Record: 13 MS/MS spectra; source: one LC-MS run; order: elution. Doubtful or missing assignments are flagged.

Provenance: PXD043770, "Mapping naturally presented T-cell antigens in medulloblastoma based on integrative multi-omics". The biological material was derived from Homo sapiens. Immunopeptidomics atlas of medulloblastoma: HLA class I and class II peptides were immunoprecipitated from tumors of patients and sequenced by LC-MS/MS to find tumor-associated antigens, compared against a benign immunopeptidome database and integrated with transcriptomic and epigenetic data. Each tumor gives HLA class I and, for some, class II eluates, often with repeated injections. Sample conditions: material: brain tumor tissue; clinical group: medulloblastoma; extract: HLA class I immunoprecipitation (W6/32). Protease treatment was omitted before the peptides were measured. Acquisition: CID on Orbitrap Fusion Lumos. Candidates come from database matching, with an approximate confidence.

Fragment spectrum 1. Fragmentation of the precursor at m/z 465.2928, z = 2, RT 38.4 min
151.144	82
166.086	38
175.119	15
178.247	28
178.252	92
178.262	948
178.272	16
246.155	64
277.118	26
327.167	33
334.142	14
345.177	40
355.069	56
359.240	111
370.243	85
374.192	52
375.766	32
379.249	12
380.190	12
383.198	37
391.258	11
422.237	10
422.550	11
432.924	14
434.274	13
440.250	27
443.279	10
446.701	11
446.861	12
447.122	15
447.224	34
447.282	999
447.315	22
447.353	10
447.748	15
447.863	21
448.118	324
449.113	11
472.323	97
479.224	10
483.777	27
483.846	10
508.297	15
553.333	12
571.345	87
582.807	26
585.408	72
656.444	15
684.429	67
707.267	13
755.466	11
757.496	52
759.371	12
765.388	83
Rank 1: ATTAILIAR (confident, 99%)
Theoretical neutral mass: 928.5706 Da | Matched intensity: 20% | Measured neutral mass: 928.571 Da
Peak annotations: 359.24 = y3 | 472.32 = y4 | 571.35 = b6 | 370.24 = y7-H2O(2+) | 585.41 = y5 | 684.43 = b7 | 246.16 = y2 | 757.50 = y7 | 345.18 = b4 | 327.17 = b4-H2O | 440.25 = b5-H2O | 656.44 = y6 | 175.12 = y1 | 553.33 = b6-H2O | 379.25 = y7(2+) | 755.47 = b8

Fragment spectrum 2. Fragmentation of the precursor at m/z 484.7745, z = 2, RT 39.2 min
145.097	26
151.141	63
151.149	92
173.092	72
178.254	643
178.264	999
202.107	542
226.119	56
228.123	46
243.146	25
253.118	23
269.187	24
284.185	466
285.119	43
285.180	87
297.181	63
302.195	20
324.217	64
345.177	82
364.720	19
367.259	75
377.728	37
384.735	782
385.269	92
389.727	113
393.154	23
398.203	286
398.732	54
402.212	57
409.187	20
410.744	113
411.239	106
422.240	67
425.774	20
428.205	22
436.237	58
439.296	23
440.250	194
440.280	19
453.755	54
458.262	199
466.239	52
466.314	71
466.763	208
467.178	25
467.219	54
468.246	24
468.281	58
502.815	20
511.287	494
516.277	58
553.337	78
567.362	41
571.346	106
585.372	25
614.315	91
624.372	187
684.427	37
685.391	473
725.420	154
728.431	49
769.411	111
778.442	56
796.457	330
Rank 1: ATATLIIEH (confident, 99%)
Theoretical neutral mass: 967.5338 Da | Matched intensity: 30% | Measured neutral mass: 967.534 Da
Peak annotations: 511.29 = y4 | 796.46 = y7 | 398.20 = y3 | 458.26 = b5 | 440.25 = b5-H2O | 624.37 = y5 | 725.42 = y6 | 389.73 = y7-H2O(2+) | 571.35 = b6 | 345.18 = b4 | 553.34 = b6-H2O | 173.09 = b2 | 778.44 = y7-H2O | 226.12 = b3-H2O | 398.73 = y7(2+) | 285.12 = y2 | 684.43 = b7 | 145.10 = a2

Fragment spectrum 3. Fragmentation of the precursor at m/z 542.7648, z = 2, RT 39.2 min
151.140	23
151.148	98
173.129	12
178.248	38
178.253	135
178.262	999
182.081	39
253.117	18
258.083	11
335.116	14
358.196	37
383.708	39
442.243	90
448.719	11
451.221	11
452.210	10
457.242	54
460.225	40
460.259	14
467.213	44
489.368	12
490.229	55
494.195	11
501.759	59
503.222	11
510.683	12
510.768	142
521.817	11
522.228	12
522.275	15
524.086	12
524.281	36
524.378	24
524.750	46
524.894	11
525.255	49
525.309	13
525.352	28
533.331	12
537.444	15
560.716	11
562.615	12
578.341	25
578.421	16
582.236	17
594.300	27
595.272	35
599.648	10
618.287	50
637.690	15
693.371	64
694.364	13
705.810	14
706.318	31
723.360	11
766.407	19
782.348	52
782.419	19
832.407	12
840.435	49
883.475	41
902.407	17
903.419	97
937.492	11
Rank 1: M[Oxidation]PFVRGQSF (probable, 90%)
Theoretical neutral mass: 1083.5172 Da | Matched intensity: 13% | Measured neutral mass: 1083.515 Da
Peak annotations: 510.77 = p-CH4SO(2+) | 693.37 = y6 | 840.44 = y7 | 460.23 = b8(2+) | 594.30 = y5 | 253.12 = y2 | 902.41 = b8-NH3 | 832.41 = b7 | 937.49 = y8 | 451.22 = b8-H2O(2+)
Probably co-isolated: SPYAAQPTSY, 2+, precursor 542.75. Ions: 182.08 = y1 | 467.21 = y4 | 490.23 = b5 | 595.27 = y5 | 618.29 = b6 | 903.42 = b9

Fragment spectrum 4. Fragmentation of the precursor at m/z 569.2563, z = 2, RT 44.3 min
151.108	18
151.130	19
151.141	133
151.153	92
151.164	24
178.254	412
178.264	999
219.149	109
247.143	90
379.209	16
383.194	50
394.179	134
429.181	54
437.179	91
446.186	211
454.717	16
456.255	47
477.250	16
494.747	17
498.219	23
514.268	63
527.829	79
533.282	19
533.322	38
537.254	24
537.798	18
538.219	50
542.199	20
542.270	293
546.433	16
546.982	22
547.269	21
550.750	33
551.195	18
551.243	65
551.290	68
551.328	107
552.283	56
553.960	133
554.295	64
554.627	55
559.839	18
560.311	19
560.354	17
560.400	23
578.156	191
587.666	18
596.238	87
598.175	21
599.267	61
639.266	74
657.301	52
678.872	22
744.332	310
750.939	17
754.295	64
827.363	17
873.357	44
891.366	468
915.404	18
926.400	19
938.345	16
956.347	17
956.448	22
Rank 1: FVM[Oxidation]SDYRGF (confident, 99%)
Theoretical neutral mass: 1136.4961 Da | Matched intensity: 36% | Measured neutral mass: 1136.498 Da
Peak annotations: 891.37 = y7 | 744.33 = y6 | 542.27 = y4 | 446.19 = y7(2+) | 394.18 = b3 | 219.15 = a2 | 437.18 = y7-H2O(2+) | 247.14 = b2 | 596.24 = b5 | 657.30 = y5 | 873.36 = y7-H2O | 537.25 = p-CH4SO(2+) | 915.40 = b7 | 827.36 = y7-CH4SO | 379.21 = y3

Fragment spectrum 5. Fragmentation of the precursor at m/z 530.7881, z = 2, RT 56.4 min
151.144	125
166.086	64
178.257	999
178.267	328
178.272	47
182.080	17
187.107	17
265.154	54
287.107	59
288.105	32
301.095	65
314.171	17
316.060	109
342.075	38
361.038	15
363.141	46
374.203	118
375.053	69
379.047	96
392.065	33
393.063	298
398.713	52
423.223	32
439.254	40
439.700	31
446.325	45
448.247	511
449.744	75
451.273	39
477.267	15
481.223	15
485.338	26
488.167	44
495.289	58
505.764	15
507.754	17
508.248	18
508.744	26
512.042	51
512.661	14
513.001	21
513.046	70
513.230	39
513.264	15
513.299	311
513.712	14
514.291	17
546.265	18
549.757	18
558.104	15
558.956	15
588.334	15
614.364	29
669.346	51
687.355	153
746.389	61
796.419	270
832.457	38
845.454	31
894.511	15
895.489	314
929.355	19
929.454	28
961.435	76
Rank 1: DLKPENVVF (likely, 70%) / VPELTQQVF (unlikely, 5%) / anything else (unlikely, 25%)
More than one peptide fits the precursor and some of the fragments.
Measured neutral mass: 1059.562 Da
Peak annotations (top candidate): 448.25 = b8(2+) | 895.49 = b8 | 796.42 = b7 | 166.09 = y1 | 265.15 = y2 | 398.71 = b7(2+) | 832.46 = y7
Probably co-isolated: ETIETINQL, 2+, precursor 530.78. Ions: 374.20 = y3 | 588.33 = y5 | 687.36 = b6 | 929.45 = b8

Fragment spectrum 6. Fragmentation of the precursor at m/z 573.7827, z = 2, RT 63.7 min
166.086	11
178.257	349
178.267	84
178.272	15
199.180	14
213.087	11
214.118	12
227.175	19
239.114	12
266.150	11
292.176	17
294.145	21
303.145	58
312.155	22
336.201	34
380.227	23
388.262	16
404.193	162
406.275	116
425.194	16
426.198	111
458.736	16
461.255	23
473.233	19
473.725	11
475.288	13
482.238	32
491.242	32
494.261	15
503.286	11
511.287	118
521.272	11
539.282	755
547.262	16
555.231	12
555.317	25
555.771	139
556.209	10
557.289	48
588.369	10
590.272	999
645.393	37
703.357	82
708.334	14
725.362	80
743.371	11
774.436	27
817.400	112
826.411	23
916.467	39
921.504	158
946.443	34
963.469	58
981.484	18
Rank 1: ETVNIWTHF (confident, 99%)
Theoretical neutral mass: 1145.5506 Da | Matched intensity: 66% | Measured neutral mass: 1145.551 Da
Peak annotations: 590.27 = y4 | 539.28 = b5-H2O | 404.19 = y3 | 817.40 = y6 | 426.20 = b4-H2O | 703.36 = y5 | 725.36 = b6-H2O | 303.15 = y2 | 963.47 = b8-H2O | 557.29 = b5 | 916.47 = y7 | 482.24 = b8-H2O(2+) | 491.24 = b8(2+) | 826.41 = b7-H2O | 312.16 = b3-H2O | 981.48 = b8 | 458.74 = y7(2+) | 425.19 = internal WTH | 214.12 = internal VN | 239.11 = internal TH | 743.37 = b6 | 213.09 = b2-H2O | 166.09 = y1
Probably co-isolated: ILFEGLNITK, 2+, precursor 574.34. Ions: 227.18 = b2 | 475.29 = y4 | 503.29 = b4 | 588.37 = y5 | 645.39 = y6 | 774.44 = y7 | 921.50 = y8

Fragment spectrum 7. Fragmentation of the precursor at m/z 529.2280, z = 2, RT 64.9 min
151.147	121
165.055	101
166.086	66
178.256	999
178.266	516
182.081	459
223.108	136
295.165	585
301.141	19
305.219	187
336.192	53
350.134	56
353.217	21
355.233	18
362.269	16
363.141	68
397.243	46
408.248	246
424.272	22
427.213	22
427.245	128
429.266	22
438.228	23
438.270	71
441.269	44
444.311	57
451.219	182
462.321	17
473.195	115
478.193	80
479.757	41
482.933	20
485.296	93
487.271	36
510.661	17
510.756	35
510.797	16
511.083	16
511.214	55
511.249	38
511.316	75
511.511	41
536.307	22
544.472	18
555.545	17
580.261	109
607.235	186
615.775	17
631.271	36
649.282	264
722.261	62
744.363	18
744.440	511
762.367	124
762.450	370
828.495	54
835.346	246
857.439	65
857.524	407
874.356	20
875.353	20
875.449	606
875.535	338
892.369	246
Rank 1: DAYQEDLGF (confident, 99%)
Theoretical neutral mass: 1056.4400 Da | Matched intensity: 17% | Measured neutral mass: 1056.441 Da
Peak annotations: 835.35 = b7 | 892.37 = b8 | 607.24 = b5 | 451.22 = y4 | 223.11 = y2 | 580.26 = y5 | 478.19 = b4 | 166.09 = y1 | 722.26 = b6 | 350.13 = b3 | 336.19 = y3 | 875.35 = b8-H2O M+1 | 874.36 = b8-H2O
Probably co-isolated: EVAVHLILY, 2+, precursor 528.81. Ions: 182.08 = y1 | 295.17 = y2 | 408.25 = y3 | 762.45 = b7 | 828.50 = y7 | 875.54 = b8

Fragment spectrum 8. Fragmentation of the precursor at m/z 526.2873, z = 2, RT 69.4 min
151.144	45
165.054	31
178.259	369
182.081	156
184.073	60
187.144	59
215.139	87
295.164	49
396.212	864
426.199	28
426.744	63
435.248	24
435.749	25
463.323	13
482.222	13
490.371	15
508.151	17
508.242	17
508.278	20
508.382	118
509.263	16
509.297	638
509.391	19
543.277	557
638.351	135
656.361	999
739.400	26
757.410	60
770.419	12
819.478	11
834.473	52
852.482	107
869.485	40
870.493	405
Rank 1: ETVNVITLY (probable, 95%)
Theoretical neutral mass: 1050.5597 Da | Matched intensity: 81% | Measured neutral mass: 1050.560 Da
Peak annotations: 656.36 = b6 | 396.21 = y3 | 509.30 = y4 | 543.28 = b5 | 870.49 = b8 | 182.08 = y1 | 638.35 = b6-H2O | 852.48 = b8-H2O | 215.14 = internal IT | 757.41 = b7 | 187.14 = internal IT-CO | 295.16 = y2 | 426.20 = b4-H2O | 739.40 = b7-H2O

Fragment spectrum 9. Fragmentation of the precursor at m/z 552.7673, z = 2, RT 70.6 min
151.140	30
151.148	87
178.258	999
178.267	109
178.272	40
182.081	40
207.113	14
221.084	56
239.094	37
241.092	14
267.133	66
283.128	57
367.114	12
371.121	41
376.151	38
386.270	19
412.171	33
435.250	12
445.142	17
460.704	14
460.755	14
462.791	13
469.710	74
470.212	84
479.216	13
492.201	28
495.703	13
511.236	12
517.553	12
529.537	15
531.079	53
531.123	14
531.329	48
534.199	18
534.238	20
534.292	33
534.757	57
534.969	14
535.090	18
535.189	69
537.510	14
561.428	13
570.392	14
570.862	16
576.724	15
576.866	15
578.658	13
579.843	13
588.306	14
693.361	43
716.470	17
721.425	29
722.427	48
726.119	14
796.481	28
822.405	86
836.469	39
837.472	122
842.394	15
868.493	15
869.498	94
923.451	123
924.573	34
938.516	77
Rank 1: FPFTTVETY (probable, 90%)
Theoretical neutral mass: 1103.5175 Da | Matched intensity: 13% | Measured neutral mass: 1103.520 Da
Peak annotations: 923.45 = b8 | 822.41 = b7 | 283.13 = y2 | 693.36 = b6 | 182.08 = y1 | 412.17 = y3 | 842.39 = y7-H2O | 511.24 = y4

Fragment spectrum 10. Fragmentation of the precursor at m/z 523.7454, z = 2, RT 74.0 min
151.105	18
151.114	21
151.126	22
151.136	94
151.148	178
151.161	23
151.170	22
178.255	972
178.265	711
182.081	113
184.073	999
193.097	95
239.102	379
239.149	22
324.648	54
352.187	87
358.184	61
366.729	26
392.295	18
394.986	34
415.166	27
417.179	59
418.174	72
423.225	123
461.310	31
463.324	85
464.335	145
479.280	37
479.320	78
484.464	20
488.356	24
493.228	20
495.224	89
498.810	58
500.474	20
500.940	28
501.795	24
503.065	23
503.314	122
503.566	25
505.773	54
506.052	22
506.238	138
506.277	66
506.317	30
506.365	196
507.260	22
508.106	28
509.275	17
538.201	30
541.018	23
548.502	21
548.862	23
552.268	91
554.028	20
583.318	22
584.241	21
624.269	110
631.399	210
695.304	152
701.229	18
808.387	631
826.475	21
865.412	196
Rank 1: FAFEEAIGY (confident, 99%)
Theoretical neutral mass: 1045.4757 Da | Matched intensity: 27% | Measured neutral mass: 1045.476 Da
Peak annotations: 808.39 = b7 | 239.10 = y2 | 865.41 = b8 | 695.30 = b6 | 423.23 = y4 | 182.08 = y1 | 624.27 = b5 | 552.27 = y5 | 495.22 = b4 | 352.19 = y3

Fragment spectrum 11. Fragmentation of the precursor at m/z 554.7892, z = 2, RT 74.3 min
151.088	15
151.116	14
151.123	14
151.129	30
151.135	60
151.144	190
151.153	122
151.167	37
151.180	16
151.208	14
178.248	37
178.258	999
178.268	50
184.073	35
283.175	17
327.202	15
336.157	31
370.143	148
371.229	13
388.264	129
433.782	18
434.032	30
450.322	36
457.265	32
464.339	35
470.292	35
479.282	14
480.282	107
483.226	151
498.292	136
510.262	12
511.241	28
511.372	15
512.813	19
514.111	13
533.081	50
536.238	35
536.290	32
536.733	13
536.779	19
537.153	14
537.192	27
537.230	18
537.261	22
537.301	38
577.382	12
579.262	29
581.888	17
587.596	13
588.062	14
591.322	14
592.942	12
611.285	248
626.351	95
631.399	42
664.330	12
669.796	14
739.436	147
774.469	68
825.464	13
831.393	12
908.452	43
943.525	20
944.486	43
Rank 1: SIPSIQIGFM[Oxidation] (confident, 99%)
Theoretical neutral mass: 1107.5634 Da | Matched intensity: 29% | Measured neutral mass: 1107.564 Da
Peak annotations: 611.29 = y5 | 483.23 = y4 | 370.14 = y3 | 739.44 = b7 | 498.29 = b5 | 480.28 = b5-H2O | 626.35 = b6 | 908.45 = y8 | 943.53 = b9

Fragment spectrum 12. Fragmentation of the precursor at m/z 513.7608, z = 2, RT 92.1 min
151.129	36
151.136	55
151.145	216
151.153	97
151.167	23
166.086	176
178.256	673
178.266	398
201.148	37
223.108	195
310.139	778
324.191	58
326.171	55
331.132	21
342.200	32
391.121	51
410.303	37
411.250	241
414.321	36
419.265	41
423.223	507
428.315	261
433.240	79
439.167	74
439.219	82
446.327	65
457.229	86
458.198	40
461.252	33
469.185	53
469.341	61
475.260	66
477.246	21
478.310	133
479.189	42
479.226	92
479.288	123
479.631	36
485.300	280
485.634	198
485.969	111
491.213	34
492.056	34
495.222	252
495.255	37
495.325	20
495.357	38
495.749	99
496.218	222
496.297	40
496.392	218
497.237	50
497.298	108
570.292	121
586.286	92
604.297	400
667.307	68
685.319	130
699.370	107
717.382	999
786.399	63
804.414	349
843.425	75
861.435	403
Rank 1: EVIDFLSGF (probable, 95%)
Theoretical neutral mass: 1025.5070 Da | Matched intensity: 49% | Measured neutral mass: 1025.507 Da
Peak annotations: 717.38 = b6 | 310.14 = y3 | 423.22 = y4 | 861.44 = b8 | 604.30 = b5 | 804.41 = b7 | 223.11 = y2 | 166.09 = y1 | 685.32 = y6 | 570.29 = y5 | 699.37 = b6-H2O | 586.29 = b5-H2O | 457.23 = b4 | 439.22 = b4-H2O | 843.43 = b8-H2O | 667.31 = y6-H2O | 786.40 = b7-H2O | 324.19 = b3-H2O | 342.20 = b3

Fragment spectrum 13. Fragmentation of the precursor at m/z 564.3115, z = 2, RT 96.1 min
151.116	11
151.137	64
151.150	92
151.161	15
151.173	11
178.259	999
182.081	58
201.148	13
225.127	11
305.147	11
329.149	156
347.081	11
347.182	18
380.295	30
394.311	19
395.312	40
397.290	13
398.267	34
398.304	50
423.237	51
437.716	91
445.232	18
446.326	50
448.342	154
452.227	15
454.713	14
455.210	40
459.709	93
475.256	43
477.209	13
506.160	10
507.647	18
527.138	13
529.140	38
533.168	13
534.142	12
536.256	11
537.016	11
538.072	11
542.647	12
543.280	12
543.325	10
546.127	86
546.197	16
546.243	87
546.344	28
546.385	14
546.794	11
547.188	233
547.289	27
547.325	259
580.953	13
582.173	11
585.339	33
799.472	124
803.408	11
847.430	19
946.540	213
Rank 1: LPFLNTIFY (probable, 85%) / anything else (unlikely, 15%)
Theoretical neutral mass: 1126.6063 Da | Matched intensity: 17% | Measured neutral mass: 1126.608 Da
Peak annotations: 946.54 = b8 | 329.15 = y2 | 799.47 = b7 | 182.08 = y1 | 585.34 = b5 | 543.28 = y4